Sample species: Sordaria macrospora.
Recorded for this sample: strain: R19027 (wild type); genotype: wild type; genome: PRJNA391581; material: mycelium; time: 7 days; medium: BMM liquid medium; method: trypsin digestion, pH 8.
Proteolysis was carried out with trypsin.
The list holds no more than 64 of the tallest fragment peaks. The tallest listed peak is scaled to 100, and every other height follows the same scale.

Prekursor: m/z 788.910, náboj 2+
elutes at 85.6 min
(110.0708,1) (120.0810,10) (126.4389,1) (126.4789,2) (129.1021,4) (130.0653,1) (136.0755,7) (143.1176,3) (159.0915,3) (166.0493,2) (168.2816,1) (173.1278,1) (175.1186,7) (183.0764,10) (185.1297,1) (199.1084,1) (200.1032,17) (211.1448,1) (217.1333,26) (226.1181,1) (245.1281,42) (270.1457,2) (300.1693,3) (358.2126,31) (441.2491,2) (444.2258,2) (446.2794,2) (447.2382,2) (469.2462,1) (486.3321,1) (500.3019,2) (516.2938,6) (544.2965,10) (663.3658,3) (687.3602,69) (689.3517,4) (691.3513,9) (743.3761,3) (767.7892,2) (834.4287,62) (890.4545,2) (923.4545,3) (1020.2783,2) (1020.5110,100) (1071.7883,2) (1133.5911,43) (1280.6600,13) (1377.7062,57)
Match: AQPFLWFPC[Carbamidomethyl]GVVR
Match confidence: near certain
Mods: carbamidomethylation on C9; Elemental formula: C76H109N19O16S; Share of listed intensity explained: 87%; Bonds covered: 7 of 12; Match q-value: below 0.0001; Protein: Trafficking protein particle complex subunit 6B (SMACR_07105, A0A8S8ZRC0); Protein positions: 207-219; Taxon: Sordaria macrospora; Observed mass: 1575.805 Da
Fragment matches:
(110.0708,1)(?) (120.0810,10)(immonium F) (126.4389,1)(?) (126.4789,2)(?) (129.1021,4)(?) (130.0653,1)(?) (136.0755,7)(?) (143.1176,3)(?) (159.0915,3)(immonium W) (166.0493,2)(?) (168.2816,1)(?) (173.1278,1)(?) (175.1186,7)(y1) (183.0764,10)(b2-17) (185.1297,1)(?) (199.1084,1)(?) (200.1032,17)(b2) (211.1448,1)(?) (217.1333,26)(internal-PF-28) (226.1181,1)(internal-QP) (245.1281,42)(internal-PF) (270.1457,2)(?) (300.1693,3)(internal-LW) (358.2126,31)(internal-PFL) (441.2491,2)(?) (444.2258,2)(b4) (446.2794,2)(?) (447.2382,2)(internal-FLW) (469.2462,1)(?) (486.3321,1)(?) (500.3019,2)(?) (516.2938,6)(?) (544.2965,10)(?) (663.3658,3)(?) (687.3602,69)(y6) (689.3517,4)(y11^2) (691.3513,9)(?) (743.3761,3)(?) (767.7892,2)(?) (834.4287,62)(y7) (890.4545,2)(b7) (923.4545,3)(?) (1020.2783,2)(?) (1020.5110,100)(y8) (1071.7883,2)(?) (1133.5911,43)(y9) (1280.6600,13)(y10) (1377.7062,57)(y11)